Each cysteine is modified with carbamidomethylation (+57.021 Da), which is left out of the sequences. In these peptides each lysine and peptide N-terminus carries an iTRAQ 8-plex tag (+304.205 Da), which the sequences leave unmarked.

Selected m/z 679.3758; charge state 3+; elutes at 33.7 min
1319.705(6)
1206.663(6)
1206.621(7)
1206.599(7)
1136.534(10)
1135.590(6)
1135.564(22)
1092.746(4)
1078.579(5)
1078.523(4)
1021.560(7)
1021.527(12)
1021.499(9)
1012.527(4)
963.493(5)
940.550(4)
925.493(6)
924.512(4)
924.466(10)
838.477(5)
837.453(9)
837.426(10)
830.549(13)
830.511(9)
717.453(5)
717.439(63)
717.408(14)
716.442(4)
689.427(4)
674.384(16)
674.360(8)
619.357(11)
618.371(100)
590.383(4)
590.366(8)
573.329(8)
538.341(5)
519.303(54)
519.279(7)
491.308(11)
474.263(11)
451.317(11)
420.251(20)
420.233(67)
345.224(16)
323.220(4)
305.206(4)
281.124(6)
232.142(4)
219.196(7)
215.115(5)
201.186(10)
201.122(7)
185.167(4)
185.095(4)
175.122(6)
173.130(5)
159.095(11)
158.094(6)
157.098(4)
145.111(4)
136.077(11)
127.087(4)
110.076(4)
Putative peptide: DVVVLAGGPSYTVELGR
Probability correct: 0.99
PTMs: only the fixed ones
Chemical formula: C84[13C]7H150N23[15N]O28
Calculated mass: 2035.1257 Da
Error: -9.9 ppm
Cleavages seen: 15 of 16
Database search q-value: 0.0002
Stretches of unproven order: none
Fragment assignments: 136.077 immonium Y; 158.094 y1-NH3; 175.122 y1; 201.122 internal TV; 215.115 y2-NH3; 232.142 y2; 345.224 y3; 420.233 b1; 474.263 y4; 491.308 a2; 519.303 b2; 573.329 y5; 590.383 a3; 618.371 b3; 674.384 y6; 717.439 b4; 830.511 b5; 837.453 y7; 924.466 y8; 1021.527 y9; 1135.564 y11; 1206.621 y12; 1319.705 y13

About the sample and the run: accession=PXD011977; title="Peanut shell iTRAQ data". Material from Arachis hypogaea was analysed. Conditions of this sample: run type: fraction series; material: shell; extract: high-pH reversed-phase peptide fraction; itraq channels: mixed treatment conditions. Peptides were generated by digestion with trypsin. The experiment used TripleTOF 5600 as its mass spectrometer.